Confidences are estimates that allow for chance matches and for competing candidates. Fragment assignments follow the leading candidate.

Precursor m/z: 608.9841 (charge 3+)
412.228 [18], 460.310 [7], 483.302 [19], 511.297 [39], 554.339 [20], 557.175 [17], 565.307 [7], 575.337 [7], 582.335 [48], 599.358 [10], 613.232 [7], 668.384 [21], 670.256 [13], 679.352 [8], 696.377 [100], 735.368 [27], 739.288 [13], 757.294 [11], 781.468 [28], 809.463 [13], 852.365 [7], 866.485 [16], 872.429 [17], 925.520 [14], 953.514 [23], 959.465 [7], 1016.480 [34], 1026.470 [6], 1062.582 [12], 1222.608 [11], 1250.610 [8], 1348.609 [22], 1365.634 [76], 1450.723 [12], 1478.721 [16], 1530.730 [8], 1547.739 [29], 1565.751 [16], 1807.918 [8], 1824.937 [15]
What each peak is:
412.228  b4
460.310  y4
483.302  a5
511.297  b5
554.339  a6
565.307  b6-NH3
575.337  y5
582.335  b6
668.384  a7
679.352  b7-NH3
696.377  b7
735.368  y6
781.468  a8
809.463  b8
866.485  b9
872.429  y7
925.520  a10
953.514  b10
959.465  y8
1016.480  y9
1222.608  a12
1250.610  b12
1348.609  b13-NH3
1365.634  b13
1450.723  a14
1478.721  b14
1547.739  b15-H2O
1565.751  b15
1824.937  precursor
Putative IDs:
1. RAPSVANIGSHC[+57.0215]DLSLK (prob. 0.99)
Mods: carbamidomethylation on C12 | Explained intensity: 86% | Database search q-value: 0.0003 | Protein match: Filamin-A (Flna, Q8BTM8) | Residues: 2149-2165 | Organism: Mus musculus | Observed mass: 1823.930 Da

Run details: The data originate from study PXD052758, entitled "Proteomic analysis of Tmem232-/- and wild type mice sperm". Biological source: Mus musculus. Sample conditions: material: sperm from caudal epididymis; time: 8 weeks old; multiplexed genotypes: Tmem232 knockout and wild type. Protease for the digest: trypsin. Spectra were acquired on timsTOF Pro. Fragment peaks have been charge-reduced to 1+ wherever their charge could be determined.